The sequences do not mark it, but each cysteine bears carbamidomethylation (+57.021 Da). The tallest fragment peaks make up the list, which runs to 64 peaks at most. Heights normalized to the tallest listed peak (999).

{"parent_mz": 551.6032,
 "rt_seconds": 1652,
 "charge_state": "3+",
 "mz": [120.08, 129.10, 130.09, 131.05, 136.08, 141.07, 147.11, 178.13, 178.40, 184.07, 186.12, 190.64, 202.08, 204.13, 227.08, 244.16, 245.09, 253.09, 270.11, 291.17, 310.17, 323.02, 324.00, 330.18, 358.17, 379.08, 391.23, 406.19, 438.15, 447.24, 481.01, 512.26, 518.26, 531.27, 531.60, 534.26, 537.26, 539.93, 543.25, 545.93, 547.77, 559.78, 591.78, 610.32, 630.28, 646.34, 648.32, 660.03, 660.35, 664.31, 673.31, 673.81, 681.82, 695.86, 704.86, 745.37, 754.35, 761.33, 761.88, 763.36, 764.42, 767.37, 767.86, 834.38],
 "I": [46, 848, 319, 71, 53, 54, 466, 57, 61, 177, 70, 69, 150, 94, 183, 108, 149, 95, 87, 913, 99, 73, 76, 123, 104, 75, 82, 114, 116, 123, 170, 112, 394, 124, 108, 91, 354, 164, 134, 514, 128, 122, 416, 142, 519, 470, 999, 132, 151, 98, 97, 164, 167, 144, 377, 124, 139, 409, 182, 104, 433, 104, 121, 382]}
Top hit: [Carbamyl]-SNLIRHQMSHDSGK
Estimated probability: 0.99
Runners-up: -
Mods: carbamylation on the N-terminus; Formula: C66H109N25O23S; Theoretical neutral mass: 1651.7849 Da; Backbone bonds with an ion: 12 of 13; Observed mass: 1651.788 Da
Peak assignments: y11^2 at 648.32, y3 at 291.17, y1-H2O at 129.10, y6 at 630.28, parent-NH3^3 at 545.93, y1 at 147.11, b6 at 764.42, y10^2 at 591.78, y7 at 761.33, y12^2 at 704.86, y1-NH3 at 130.09, b2-H2O at 227.08, y13^2 at 761.88, b11^2 at 681.82, b2 at 245.09, y12-H2O^2 at 695.86, y5 at 543.25, a3 at 330.18, y4 at 406.19, b8^2 at 512.26, b3 at 358.17, b11-NH3^2 at 673.31, internal HD at 253.09, y2 at 204.13, b1 at 131.05, y2-H2O at 186.12

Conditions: The sample analysed here came from Homo sapiens. Sample conditions: strain: U2OS; treatment: hydroxyurea; time: 2 h; extract: His10-SUMO-2 conjugate purification (denaturing). Proteins were cut into peptides with trypsin. Which fragmentation method? HCD.